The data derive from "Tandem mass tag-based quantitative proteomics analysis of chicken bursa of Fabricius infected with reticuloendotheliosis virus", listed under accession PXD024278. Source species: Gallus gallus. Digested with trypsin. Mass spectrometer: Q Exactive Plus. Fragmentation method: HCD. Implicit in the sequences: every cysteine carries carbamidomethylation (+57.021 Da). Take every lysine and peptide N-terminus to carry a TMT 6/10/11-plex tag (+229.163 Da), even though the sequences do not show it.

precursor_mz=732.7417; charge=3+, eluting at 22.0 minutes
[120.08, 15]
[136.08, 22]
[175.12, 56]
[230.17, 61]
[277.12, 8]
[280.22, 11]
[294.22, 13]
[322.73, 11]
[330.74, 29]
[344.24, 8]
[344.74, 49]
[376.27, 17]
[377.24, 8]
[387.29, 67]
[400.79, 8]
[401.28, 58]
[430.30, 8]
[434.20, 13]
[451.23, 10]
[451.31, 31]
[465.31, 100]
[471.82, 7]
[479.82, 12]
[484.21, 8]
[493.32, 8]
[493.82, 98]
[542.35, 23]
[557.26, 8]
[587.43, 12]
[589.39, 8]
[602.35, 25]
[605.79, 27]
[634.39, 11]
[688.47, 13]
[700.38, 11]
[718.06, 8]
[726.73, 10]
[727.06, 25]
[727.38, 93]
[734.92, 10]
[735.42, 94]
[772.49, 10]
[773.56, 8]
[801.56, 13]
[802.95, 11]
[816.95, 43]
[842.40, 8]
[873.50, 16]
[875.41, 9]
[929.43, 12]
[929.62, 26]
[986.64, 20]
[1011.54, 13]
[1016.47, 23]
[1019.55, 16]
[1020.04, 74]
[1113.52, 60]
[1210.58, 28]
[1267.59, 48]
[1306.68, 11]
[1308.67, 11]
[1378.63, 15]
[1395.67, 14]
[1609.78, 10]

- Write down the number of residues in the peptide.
  15 residues long.

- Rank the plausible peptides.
  KTIQGPPSSDYIFER
Reliability: secure

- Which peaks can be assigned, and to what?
    175.12 y1
  451.23 y3
  727.38 y5
  842.40 y6
  929.43 y7
  1016.47 y8
  1113.52 y9
  557.26 y9 2+
  1210.58 y10
  605.79 y10 2+
  1267.59 y11
  1609.78 y14
  587.43 b1
  294.22 b1 2+
  688.47 b2
  344.74 b2 2+
  801.56 b3
  401.28 b3 2+
  929.62 b4
  465.31 b4 2+
  986.64 b5
  493.82 b5 2+
  542.35 b6 2+
  634.39 b8 2+
  735.42 b10 2+
  816.95 b11 2+
  873.50 b12 2+
  1011.54 b14 2+
  434.20 y3-NH3
  1378.63 y12-NH3
  773.56 a3
  726.73 precursor-H2O 3+
  727.06 precursor-NH3 3+
  277.12 internal FE
  484.21 internal PPSSD
  120.08 immonium F
  136.08 immonium Y
  230.17 intact tag

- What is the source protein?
  Ornithine aminotransferase (OAT, Q5ZJ29), residues 32 to 46.